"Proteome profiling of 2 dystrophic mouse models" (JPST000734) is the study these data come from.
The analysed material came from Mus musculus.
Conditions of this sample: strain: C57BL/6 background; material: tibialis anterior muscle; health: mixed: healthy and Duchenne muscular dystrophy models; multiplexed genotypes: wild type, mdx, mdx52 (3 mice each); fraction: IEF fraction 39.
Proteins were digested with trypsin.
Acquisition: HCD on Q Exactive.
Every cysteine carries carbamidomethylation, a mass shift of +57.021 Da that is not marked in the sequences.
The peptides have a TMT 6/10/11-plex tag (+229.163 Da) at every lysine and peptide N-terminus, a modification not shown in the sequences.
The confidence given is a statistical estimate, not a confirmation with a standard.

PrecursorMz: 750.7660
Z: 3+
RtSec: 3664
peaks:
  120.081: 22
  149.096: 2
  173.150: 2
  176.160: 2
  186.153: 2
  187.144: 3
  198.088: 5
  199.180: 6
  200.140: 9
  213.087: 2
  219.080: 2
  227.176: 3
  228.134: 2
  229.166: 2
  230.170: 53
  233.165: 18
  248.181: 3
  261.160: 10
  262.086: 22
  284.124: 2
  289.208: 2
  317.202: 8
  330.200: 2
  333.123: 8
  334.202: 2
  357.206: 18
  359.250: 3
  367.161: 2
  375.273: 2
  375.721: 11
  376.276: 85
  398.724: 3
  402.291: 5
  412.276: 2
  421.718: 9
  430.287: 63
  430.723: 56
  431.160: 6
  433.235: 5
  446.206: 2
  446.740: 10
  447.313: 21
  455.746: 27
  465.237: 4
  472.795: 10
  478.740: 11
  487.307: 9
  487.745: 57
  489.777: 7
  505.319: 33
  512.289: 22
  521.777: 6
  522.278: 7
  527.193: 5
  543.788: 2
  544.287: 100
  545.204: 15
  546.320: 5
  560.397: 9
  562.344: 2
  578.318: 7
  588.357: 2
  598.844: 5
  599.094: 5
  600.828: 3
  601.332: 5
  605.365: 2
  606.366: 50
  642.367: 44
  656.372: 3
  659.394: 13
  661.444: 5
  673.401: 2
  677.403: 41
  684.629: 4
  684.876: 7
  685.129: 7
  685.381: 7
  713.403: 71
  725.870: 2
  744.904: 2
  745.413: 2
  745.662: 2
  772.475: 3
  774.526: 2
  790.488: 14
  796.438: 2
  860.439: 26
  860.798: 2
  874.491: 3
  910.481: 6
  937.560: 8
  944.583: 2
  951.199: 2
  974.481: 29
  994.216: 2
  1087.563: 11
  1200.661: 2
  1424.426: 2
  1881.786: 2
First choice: SIPDAM[Oxidation]NLILFLATEK - 0.99
Mods: oxidation on M6 | Elemental formula: C97[13C]8H174N20[15N]2O29S | Intensity explained: 58% | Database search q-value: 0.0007 | Protein's organism: Mus musculus | Observed mass: 2249.276 Da | Stretches of unproven order: P3-D4
Explained peaks: y1 at 376.276, y2 at 505.319, y3 at 606.366, y4 at 677.403, y5 at 790.488, y6 at 937.560, b1 at 317.202, b2 at 430.287, b4 at 642.367, b5 at 713.403, b6 at 860.439, b7 at 974.481, b8 at 1087.563, b9 at 1200.661, y1-NH3 at 359.250, y2-H2O at 487.307, y3-H2O at 588.357, y4-H2O at 659.394, y4-H2O^2 at 330.200, y5-H2O at 772.475, b2-H2O at 412.276, b6-CH4SO at 796.438, b7-CH4SO at 910.481, a1 at 289.208, a2 at 402.291, internal-LI-CO at 199.180, internal-NL-CO at 200.140, internal-PD at 213.087, internal-AM[Oxidation] at 219.080, internal-LI at 227.176, internal-NL at 228.134, internal-LF-CO at 233.165, internal-LF at 261.160, internal-M[Oxidation]N at 262.086, internal-PDA at 284.124, internal-AM[Oxidation]N at 333.123, internal-PDAM[Oxidation] at 431.160, internal-AM[Oxidation]NL at 446.206, internal-PDAM[Oxidation]N at 545.204, imm F at 120.081, tag ion at 230.170